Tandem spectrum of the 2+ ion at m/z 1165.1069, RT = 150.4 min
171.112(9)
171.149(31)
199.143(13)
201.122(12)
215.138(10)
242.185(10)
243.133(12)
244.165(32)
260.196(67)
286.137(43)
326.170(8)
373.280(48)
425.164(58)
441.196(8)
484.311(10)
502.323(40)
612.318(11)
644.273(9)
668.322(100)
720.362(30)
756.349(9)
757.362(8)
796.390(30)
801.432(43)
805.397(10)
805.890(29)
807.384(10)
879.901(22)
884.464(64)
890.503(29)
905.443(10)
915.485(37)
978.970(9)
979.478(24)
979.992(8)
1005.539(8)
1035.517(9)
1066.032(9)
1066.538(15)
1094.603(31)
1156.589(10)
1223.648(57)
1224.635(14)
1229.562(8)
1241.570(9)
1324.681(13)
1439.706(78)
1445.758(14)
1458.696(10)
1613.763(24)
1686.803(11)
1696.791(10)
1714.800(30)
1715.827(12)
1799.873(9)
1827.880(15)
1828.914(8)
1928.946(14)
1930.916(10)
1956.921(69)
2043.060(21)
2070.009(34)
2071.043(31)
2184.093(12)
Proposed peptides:
#1 VVWDLDRPLETDC[+71.0371]TLELLK	90%
Mods: propionamide on C13 | Elemental formula: C104H169N25O33S | Calculated mass: 2328.2035 Da | Precursor mass error: -1.8 ppm | Explained intensity: 62% | Bonds covered: 13 of 18 | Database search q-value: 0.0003 | From protein: Threonine--tRNA ligase 1, cytoplasmic (Tars1, Q9D0R2) | Position in protein: 124-142 | Organism: Mus musculus | Neutral mass: 2328.199 Da | Residues whose order the peaks leave open: W3-D4, L5-D6, P8-L9, L18-K19
Peak annotations: 260.196 = y2 | 373.280 = y3 | 502.323 = y4 | 890.503 = y7 | 1005.539 = y8 | 1445.758 = y12 | 801.432 = y13^2+ | 915.485 = y15^2+ | 1066.032 = y17^2+ | 199.143 = b2 | 884.464 = b7 | 1094.603 = b9 | 1223.648 = b10 | 612.318 = b10^2+ | 1324.681 = b11 | 1439.706 = b12 | 720.362 = b12^2+ | 1613.763 = b13 | 807.384 = b13^2+ | 1714.800 = b14 | 1827.880 = b15 | 1956.921 = b16 | 978.970 = b16^2+ | 2070.009 = b17 | 1035.517 = b17^2+ | 242.185 = y2-18 | 484.311 = y4-18 | 1696.791 = b14-18 | 905.443 = b15-18^2+ | 171.149 = a2 | 1686.803 = a14 | 1928.946 = a16 | 1156.589 = prec-17^2+ | 215.138 = int(TL) | 243.133 = int(LE) | 1066.538 = y17^2+ M+1

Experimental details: The sample originates from Mus musculus. The study asks how Anks3 mediates cilia-dependent polycystin signaling in the kidney. Anks3 was immunoprecipitated from primary kidney cell cultures of an inducible Pkd1 conditional mouse line, with (Pkd1 knockout) or without (wild type) in vitro doxycycline induction, three mice each. The Anks3 interactors and phosphorylation changes were compared by label-free proteomics. Anti-Anks3 immunoprecipitation with Protein G magnetic beads; SDS-PAGE, 75 kDa band excised, in-gel reduction, alkylation and trypsin digestion; nanoACQUITY C18 nanoLC, Orbitrap HCD MS/MS, label-free quantitation, triplicate injections. Sample details: strain: Pkd1 flox/flox; Pax8rtTA; TetOCre; material: primary kidney cell culture; extract: anti-Anks3 immunoprecipitate, 75 kDa gel band. Digestion: trypsin. Instrument | Q Exactive Plus.